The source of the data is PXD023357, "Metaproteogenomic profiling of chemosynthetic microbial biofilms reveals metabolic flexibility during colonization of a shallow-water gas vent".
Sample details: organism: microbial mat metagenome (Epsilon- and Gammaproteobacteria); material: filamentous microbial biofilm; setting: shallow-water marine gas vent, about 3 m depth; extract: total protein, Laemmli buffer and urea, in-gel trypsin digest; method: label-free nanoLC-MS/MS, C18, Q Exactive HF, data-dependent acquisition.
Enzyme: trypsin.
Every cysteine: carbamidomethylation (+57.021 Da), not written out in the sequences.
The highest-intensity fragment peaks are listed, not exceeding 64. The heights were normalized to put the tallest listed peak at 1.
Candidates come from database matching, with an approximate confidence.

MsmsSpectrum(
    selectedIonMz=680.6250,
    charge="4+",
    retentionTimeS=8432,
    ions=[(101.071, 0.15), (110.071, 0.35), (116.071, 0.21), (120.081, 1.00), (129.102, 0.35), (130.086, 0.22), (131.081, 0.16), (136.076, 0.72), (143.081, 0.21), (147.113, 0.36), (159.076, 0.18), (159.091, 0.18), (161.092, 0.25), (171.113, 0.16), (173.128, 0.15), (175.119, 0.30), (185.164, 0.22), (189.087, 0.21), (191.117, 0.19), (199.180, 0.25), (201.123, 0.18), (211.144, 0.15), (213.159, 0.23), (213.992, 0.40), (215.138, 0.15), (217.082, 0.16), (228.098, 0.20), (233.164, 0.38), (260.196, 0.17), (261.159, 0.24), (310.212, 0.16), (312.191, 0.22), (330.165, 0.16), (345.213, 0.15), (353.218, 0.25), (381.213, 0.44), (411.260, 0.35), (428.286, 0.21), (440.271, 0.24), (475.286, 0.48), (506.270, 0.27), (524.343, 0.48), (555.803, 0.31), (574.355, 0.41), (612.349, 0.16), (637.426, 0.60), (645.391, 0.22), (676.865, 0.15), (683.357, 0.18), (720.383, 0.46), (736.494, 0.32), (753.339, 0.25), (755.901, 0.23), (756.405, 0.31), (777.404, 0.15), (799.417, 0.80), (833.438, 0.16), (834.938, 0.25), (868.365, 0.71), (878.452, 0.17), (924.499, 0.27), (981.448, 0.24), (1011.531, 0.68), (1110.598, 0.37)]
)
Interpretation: TPLVILVNGGSASASEIVSGALQDHKR (prob. 99%)
Formula: C117H199N35O39; Calculated monoisotopic mass: 2718.4664 Da; Precursor error: +1.6 ppm; Bond coverage: 18 of 26
Annotated peaks: y1 at 175.119; y3 at 440.271; y5 at 683.357; y8 at 924.499; y9 at 1011.531; y9^2+ at 506.270; y10 at 1110.598; y10^2+ at 555.803; y11^2+ at 612.349; y12^2+ at 676.865; y13^2+ at 720.383; y14^2+ at 755.901; y15^2+ at 799.417; y16^2+ at 834.938; y17^2+ at 878.452; b3 at 312.191; b4 at 411.260; b5 at 524.343; b6 at 637.426; b7 at 736.494; a2 at 171.113; PLV internal at 310.212; SEI internal at 330.165; imm(Q) at 101.071; imm(H) at 110.071; y14^2+ isotope at 756.405